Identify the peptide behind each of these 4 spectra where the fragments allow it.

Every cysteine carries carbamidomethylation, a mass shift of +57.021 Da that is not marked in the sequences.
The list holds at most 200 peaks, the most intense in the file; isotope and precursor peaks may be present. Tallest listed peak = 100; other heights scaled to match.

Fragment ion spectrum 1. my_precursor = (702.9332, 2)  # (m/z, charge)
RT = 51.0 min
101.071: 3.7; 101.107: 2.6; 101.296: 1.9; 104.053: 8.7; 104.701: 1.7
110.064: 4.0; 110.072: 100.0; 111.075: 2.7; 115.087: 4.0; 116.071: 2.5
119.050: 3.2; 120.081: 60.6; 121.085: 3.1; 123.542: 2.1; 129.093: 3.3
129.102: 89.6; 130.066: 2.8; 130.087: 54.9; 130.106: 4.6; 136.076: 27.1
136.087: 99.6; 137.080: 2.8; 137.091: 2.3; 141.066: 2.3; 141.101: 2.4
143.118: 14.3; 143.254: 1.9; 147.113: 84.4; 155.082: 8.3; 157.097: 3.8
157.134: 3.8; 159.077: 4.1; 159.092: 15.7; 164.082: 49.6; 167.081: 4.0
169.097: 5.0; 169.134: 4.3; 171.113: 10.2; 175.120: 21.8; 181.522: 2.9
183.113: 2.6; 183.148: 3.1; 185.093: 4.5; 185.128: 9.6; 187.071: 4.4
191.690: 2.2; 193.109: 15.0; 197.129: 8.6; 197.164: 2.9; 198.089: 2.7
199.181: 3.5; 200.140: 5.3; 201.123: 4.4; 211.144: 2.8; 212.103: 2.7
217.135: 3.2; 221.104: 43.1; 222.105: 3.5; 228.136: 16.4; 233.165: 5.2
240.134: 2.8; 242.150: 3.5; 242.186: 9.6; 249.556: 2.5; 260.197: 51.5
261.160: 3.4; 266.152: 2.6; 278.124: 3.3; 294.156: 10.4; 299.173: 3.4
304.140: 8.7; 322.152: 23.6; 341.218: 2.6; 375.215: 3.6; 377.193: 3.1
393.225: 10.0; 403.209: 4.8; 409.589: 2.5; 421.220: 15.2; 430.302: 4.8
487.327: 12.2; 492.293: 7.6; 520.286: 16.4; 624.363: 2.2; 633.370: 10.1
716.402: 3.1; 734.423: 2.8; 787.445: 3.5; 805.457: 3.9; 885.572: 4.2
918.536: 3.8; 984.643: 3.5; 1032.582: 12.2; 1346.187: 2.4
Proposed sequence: (+26)-HGTVVLTALGGILK
How sure: low
Ions assigned: 147.11 = y1 | 260.20 = y2 | 430.30 = y4 | 487.33 = y5 | 885.57 = y9 | 984.64 = y10 | 164.08 = b1 | 221.10 = b2 | 322.15 = b3 | 421.22 = b4 | 520.29 = b5 | 633.37 = b6 | 734.42 = b7 | 805.46 = b8 | 918.54 = b9 | 1032.58 = b11 | 129.10 = y1-18 | 130.09 = y1-17 | 242.19 = y2-18 | 304.14 = b3-18 | 403.21 = b4-18 | 716.40 = b7-18 | 787.45 = b8-18 | 136.09 = a1 | 193.11 = a2 | 294.16 = a3 | 393.23 = a4 | 492.29 = a5 | 141.07 = internal GT-18 | 143.12 = internal LG-28 | 157.13 = internal AL-28 | 159.08 = internal GT | 171.11 = internal LG | 183.11 = internal TV-18 | 185.13 = internal AL | 201.12 = internal TV | 228.14 = internal LGG | 242.15 = internal ALG | 299.17 = internal ALGG | 341.22 = internal LGGI | 101.11 = K immonium | 110.07 = H immonium | 111.08 = H immonium+i | 130.11 = y1-18+i | 137.09 = a1+i | 222.11 = b2+i

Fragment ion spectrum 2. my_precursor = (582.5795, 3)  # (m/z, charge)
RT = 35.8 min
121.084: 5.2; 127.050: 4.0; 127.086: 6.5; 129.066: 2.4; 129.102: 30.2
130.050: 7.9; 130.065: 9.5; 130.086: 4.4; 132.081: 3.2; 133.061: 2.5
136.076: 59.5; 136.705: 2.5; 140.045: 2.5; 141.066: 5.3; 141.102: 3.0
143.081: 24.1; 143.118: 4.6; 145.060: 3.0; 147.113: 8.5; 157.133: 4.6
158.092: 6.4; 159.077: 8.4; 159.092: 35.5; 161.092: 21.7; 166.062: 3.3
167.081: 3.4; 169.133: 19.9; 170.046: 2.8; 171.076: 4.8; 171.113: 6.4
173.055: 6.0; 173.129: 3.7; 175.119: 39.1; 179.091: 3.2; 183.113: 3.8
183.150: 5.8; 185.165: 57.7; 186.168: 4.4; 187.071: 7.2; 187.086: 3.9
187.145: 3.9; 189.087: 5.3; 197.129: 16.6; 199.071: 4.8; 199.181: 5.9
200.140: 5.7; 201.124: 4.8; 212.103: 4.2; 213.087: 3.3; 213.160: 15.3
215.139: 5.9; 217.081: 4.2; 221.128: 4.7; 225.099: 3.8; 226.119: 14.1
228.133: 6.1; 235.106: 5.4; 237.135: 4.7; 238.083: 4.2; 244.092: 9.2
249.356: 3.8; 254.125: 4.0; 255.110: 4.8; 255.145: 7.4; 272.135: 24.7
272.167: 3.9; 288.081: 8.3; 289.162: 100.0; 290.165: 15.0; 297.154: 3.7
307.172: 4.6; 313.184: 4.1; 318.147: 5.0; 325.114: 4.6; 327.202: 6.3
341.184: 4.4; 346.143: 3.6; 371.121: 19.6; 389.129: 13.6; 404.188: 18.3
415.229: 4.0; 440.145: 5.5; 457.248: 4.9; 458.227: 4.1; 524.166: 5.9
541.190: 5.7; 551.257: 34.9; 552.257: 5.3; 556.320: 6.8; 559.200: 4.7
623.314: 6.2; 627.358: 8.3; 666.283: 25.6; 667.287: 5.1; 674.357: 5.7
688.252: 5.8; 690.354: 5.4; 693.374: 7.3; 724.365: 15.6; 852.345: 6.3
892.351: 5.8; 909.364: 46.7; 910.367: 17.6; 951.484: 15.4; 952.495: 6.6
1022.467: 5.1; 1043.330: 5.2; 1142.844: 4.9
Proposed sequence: STN(deam)GDTFLGGEDFDNR
How sure: fairly high
Calculated mass: 1744.7176 Da
Explained intensity: 38%
Source protein: Chaperone protein DnaK (dnaK_1, A0A9W6GRY0)
Ions assigned: 175.12 = y1 | 289.16 = y2 | 404.19 = y3 | 551.26 = y4 | 666.28 = y5 | 852.35 = y7 | 909.36 = y8 | 189.09 = b2 | 158.09 = y1-17 | 272.14 = y2-17 | 892.35 = y8-17 | 171.08 = b2-18 | 559.20 = b6-18 | 161.09 = a2 | 228.13 = internal LGG | 244.09 = internal GGE | 288.08 = internal N(deam)GD | 389.13 = internal TN(deam)GD | 290.17 = y2+i | 552.26 = y4+i | 667.29 = y5+i | 910.37 = y8+i

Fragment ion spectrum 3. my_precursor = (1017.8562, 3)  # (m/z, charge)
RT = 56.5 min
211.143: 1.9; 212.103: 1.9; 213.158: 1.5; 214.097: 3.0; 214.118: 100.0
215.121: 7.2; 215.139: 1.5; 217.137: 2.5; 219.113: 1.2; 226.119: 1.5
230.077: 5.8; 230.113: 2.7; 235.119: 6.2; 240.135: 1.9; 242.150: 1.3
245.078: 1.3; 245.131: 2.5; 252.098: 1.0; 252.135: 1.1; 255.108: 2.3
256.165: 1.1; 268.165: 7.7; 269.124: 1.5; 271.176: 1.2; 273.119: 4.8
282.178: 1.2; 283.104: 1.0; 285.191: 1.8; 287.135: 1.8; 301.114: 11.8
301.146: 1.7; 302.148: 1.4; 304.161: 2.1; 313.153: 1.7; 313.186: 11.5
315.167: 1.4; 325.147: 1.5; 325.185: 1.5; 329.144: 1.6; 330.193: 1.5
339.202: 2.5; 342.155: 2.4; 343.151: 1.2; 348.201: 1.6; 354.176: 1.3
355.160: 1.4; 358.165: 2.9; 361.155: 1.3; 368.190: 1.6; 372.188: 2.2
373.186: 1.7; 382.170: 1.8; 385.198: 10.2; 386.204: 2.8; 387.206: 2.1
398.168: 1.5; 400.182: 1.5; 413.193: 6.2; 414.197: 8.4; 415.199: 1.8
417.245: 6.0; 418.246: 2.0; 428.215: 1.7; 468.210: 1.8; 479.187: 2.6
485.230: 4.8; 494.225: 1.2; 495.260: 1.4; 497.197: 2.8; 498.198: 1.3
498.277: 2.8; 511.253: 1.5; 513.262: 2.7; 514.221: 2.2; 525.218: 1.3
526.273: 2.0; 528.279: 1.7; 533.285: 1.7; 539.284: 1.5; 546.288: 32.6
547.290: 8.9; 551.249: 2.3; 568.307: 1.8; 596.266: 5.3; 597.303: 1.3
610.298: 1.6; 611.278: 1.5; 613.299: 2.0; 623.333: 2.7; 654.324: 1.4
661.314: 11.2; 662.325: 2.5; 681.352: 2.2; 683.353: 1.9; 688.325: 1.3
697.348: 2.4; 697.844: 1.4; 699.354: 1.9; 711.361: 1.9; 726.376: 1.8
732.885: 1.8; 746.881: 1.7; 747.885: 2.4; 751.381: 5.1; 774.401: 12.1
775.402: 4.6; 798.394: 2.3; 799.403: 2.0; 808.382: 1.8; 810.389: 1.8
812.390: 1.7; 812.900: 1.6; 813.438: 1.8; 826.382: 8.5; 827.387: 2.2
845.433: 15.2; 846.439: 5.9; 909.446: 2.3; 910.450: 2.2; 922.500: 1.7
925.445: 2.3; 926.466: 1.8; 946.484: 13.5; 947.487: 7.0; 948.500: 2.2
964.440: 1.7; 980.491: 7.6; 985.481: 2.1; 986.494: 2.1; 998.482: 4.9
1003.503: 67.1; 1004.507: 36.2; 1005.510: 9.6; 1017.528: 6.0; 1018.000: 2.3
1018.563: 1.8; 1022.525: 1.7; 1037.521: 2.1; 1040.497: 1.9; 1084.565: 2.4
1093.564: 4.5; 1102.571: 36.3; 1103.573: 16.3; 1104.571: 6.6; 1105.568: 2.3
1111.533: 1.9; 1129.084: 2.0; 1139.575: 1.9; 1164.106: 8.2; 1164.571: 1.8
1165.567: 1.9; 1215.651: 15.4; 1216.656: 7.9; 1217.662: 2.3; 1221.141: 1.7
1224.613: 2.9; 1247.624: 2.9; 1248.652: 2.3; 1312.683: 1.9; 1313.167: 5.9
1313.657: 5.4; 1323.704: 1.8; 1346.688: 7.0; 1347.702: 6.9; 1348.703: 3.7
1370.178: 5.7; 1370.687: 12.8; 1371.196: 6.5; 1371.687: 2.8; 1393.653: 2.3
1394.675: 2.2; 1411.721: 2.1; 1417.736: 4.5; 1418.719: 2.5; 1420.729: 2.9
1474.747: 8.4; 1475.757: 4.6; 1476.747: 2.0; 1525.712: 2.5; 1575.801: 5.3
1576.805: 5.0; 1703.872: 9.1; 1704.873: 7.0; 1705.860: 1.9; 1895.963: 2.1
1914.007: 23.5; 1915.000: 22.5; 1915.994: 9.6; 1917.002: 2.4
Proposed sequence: VNVN(deam)GGAIAMGHPLGATGAMLLGTALDELER at M+2
How sure: fairly high
Calculated mass: 3048.5372 Da
Explained intensity: 46%
Source protein: Acetyl-CoA acetyltransferase (LMG27198_34820, A0A9W6LT89)
Ions assigned: 304.16 = y2 | 417.25 = y3 | 546.29 = y4 | 661.31 = y5 | 774.40 = y6 | 845.43 = y7 | 946.48 = y8 | 1003.50 = y9 | 1418.72 = y29^2 | 214.12 = b2 | 313.19 = b3 | 428.22 = b4 | 485.23 = b5 | 613.30 = b7 | 726.38 = b8 | 985.48 = b11 | 610.30 = b13^2 | 287.14 = y2-17 | 528.28 = y4-18 | 468.21 = b5-17 | 596.27 = b7-17 | 285.19 = a3 | 211.14 = internal PL | 212.10 = internal GAT-18 | 217.14 = internal ML-28 | 230.08 = internal N(deam)GG | 230.11 = internal GAT | 235.12 = internal HP | 242.15 = internal GAI | 245.08 = internal DE | 245.13 = internal ML | 256.17 = internal AIA | 268.17 = internal PLG | 301.11 = internal N(deam)GGA | 329.14 = internal NVN(deam) | 339.20 = internal PLGA | 348.20 = internal HPL | 361.16 = internal TGAM | 387.21 = internal AIAM | 215.12 = b2+i | 418.25 = y3+i | 547.29 = y4+i | 775.40 = y6+i | 846.44 = y7+i | 947.49 = y8+i | 1004.51 = y9+i | 1005.51 = y9+2i

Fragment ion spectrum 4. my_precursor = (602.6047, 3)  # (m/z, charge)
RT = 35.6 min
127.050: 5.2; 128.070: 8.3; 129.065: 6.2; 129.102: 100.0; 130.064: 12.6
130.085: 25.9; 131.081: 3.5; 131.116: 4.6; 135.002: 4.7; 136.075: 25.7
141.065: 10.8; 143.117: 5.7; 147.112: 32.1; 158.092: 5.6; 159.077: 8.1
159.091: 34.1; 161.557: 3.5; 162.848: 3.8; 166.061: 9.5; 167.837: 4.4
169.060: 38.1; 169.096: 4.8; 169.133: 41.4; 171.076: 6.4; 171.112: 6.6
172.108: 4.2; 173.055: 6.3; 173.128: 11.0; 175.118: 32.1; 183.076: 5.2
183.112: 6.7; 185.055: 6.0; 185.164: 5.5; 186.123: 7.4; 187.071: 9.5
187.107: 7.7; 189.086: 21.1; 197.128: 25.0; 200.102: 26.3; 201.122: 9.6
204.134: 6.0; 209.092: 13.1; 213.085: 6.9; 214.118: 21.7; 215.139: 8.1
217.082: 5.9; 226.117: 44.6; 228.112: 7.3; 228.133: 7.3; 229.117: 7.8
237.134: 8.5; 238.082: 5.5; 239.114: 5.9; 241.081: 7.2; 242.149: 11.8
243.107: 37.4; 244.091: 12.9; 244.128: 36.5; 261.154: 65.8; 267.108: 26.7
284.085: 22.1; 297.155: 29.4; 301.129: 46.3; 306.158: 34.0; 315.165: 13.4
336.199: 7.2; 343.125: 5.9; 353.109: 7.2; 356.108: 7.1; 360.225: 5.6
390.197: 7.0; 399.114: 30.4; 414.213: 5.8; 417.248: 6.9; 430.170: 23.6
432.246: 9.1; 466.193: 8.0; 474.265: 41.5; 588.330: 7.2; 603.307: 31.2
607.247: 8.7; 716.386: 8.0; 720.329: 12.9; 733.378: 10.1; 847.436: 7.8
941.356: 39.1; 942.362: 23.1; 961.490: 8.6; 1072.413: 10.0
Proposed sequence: EGN(deam)DLYHEMIEGGVNK
How sure: fairly high
Calculated mass: 1804.7938 Da
Explained intensity: 43%
Source protein: ATP synthase subunit beta (atpD, A0A3G8M5E6)
Ions assigned: 147.11 = y1 | 261.15 = y2 | 131.08 = y2^2 | 360.23 = y3 | 417.25 = y4 | 474.27 = y5 | 716.39 = y7 | 847.44 = y8 | 187.07 = b2 | 129.10 = y1-18 | 130.09 = y1-17 | 244.13 = y2-17 | 169.06 = b2-18 | 284.09 = b3-18 | 399.11 = b4-18 | 941.36 = b8-18 | 1072.41 = b9-18 | 159.08 = a2 | 214.12 = internal GGV | 244.09 = internal EGG | 414.21 = internal LYH | 430.17 = internal YHE | 136.08 = Y immonium | 942.36 = b8-18+i

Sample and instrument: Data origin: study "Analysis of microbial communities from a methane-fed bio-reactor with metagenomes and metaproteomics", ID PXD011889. Protein digestion was performed with trypsin. Fragmentation was carried out by HCD, with Q Exactive Plus as the instrument.